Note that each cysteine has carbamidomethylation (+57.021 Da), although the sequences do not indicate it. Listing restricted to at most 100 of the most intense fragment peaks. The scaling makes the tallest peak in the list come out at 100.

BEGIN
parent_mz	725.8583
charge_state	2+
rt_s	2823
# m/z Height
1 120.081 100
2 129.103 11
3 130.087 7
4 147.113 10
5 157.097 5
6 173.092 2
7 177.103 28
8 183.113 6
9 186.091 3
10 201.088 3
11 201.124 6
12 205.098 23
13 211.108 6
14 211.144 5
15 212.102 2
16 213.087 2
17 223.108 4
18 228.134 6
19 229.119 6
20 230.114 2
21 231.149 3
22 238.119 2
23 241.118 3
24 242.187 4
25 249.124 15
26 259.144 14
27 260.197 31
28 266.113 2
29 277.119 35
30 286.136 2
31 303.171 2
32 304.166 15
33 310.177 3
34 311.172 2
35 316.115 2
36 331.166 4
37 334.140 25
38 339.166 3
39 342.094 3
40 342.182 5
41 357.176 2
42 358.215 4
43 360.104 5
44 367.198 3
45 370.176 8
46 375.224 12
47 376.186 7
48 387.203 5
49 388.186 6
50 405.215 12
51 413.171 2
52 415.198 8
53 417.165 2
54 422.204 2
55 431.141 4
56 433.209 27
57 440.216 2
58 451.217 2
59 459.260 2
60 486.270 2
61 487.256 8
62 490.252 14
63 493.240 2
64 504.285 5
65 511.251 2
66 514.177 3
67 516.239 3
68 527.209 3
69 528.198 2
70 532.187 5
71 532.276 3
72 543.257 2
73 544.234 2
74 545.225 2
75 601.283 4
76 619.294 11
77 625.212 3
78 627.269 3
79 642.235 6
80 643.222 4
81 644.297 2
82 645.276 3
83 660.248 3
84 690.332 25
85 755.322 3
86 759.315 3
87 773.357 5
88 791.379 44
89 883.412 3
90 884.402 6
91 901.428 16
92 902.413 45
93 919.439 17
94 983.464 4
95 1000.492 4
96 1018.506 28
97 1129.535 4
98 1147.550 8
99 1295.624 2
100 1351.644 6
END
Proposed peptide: VGFEVQTAEDDLK
ID confidence: very high
Modified residues: none
Chemical formula: C63H99N15O24
Precursor mass error: +2.3 ppm
Bond coverage: 12 of 12
Organism: Homo sapiens
Order not shown by the fragments: none
Peak identities: 120.081 -> imm(F), 129.103 -> a(2), 130.087 -> y(1)-NH3, 147.113 -> y(1), 157.097 -> b(2), 173.092 -> int(TA), 177.103 -> int(GF-CO), 201.088 -> int(AE), 201.124 -> int(EV-CO), 205.098 -> int(GF), 211.108 -> int(EV-H2O), 212.102 -> int(QT-H2O), 228.134 -> int(VQ), 229.119 -> int(EV), 230.114 -> int(QT), 242.187 -> y(2)-H2O, 249.124 -> int(FE-CO), 260.197 -> y(2), 277.119 -> int(FE), 304.166 -> b(3), 316.115 -> int(AED), 334.140 -> int(GFE), 339.166 -> int(EVQ-H2O), 342.094 -> int(EDD-H2O), 357.176 -> int(EVQ), 360.104 -> int(EDD), 375.224 -> y(3), 376.186 -> int(FEV), 405.215 -> a(4), 415.198 -> b(4)-H2O, 417.165 -> int(TAED), 431.141 -> int(AEDD), 433.209 -> b(4), 451.217 -> y(8)-H2O++, 490.252 -> y(4), 504.285 -> a(5), 532.276 -> b(5), 601.283 -> y(5)-H2O, 619.294 -> y(5), 690.332 -> y(6), 791.379 -> y(7), 901.428 -> y(8)-H2O, 902.413 -> y(8)-NH3, 919.439 -> y(8), 1000.492 -> y(9)-H2O, 1018.506 -> y(9), 1129.535 -> y(10)-H2O, 1147.550 -> y(10), 1351.644 -> y(12)

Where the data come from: The biological material was derived from Homo sapiens. Fragmentation technique: HCD.